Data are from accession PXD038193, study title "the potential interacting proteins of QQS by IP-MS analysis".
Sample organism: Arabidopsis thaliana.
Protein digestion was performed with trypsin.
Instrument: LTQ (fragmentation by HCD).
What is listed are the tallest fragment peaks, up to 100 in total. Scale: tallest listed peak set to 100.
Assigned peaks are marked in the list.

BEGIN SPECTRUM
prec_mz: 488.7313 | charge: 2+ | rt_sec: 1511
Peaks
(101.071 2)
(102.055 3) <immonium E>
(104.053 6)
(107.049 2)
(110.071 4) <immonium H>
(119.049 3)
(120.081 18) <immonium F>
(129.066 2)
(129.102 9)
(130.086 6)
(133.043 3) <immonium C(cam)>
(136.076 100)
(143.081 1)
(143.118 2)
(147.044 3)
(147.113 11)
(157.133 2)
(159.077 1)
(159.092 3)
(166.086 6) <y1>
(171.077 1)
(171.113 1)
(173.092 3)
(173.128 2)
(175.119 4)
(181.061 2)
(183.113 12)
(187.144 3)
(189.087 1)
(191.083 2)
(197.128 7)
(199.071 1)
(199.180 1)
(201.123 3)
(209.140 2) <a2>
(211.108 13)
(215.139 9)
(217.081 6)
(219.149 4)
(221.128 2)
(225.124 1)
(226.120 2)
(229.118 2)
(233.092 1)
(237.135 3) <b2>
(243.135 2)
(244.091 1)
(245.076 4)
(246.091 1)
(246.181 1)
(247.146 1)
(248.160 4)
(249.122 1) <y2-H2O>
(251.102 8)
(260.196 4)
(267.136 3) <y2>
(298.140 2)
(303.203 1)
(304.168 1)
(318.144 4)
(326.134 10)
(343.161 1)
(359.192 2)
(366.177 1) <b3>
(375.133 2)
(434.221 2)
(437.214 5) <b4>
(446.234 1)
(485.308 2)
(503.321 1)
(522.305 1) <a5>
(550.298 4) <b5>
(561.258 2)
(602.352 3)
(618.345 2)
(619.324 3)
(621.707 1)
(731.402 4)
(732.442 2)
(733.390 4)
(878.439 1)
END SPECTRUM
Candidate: HVEALC[+57.0215]TF (75%); else something unlisted (25%)
Precursor neutral mass: 975.448 Da